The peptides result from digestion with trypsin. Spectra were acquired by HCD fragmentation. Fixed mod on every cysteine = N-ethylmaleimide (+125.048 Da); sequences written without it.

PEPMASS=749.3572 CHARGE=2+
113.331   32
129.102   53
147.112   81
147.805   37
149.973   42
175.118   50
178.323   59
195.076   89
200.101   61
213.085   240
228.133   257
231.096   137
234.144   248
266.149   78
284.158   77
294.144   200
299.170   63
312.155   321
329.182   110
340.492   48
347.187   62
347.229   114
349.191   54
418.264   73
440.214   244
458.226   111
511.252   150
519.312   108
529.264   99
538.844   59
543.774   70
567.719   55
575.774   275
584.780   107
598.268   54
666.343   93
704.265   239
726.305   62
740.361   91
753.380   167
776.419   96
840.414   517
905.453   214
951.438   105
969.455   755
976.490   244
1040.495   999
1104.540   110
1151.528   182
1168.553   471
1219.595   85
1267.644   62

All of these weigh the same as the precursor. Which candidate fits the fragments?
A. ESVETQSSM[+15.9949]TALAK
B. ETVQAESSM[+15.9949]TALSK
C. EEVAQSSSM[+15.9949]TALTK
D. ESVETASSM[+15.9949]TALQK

(B)
Matched b and y ions by option: 1 for A, 15 for B, 1 for C and 1 for D.

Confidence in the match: 0.99
Peak annotations:
147.112: y1
234.144: y2
347.229: y3
418.264: y4
519.312: y5
666.343: y6
753.380: y7
840.414: y8
969.455: y9
1040.495: y10
1168.553: y11
584.780: y11^2
231.096: b2
458.226: b4
529.264: b5
129.102: y1-H2O
776.419: y8-CH4SO
905.453: y9-CH4SO
951.438: y9-H2O
976.490: y10-CH4SO
1151.528: y11-NH3
575.774: y11-H2O^2
213.085: b2-H2O
312.155: b3-H2O
440.214: b4-H2O
511.252: b5-H2O
740.361: prec-H2O^2
200.101: QA internal
228.133: VQ internal
299.170: VQA internal
329.182: TVQ internal